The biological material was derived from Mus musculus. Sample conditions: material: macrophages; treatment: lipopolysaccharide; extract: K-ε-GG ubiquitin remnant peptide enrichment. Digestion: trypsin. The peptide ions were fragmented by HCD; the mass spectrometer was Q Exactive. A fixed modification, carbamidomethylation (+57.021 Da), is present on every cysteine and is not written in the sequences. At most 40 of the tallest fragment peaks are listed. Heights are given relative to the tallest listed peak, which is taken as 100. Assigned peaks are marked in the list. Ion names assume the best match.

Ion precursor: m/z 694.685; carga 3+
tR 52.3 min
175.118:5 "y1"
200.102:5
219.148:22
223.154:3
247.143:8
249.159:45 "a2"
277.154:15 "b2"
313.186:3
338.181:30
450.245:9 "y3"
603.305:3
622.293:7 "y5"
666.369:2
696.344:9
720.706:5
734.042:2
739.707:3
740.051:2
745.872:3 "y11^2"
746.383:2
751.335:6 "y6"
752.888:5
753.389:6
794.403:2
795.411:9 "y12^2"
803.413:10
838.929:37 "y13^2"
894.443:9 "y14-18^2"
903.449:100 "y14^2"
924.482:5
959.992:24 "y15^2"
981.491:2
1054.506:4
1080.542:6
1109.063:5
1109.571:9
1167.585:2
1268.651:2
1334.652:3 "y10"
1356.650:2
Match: YLESVRPLMK(gg)EGDFQR (confidence 99%)
Modified residues: a diglycine remnant of ubiquitin on K10
Theoretical neutral mass: 2081.0364 Da
Explained intensity: 63%
Bond coverage: 10 of 15
From protein: Carnitine O-palmitoyltransferase 1, liver isoform (Cpt1a, P97742)
Protein positions: 186-201
Species: Mus musculus
Precursor neutral mass: 2081.033 Da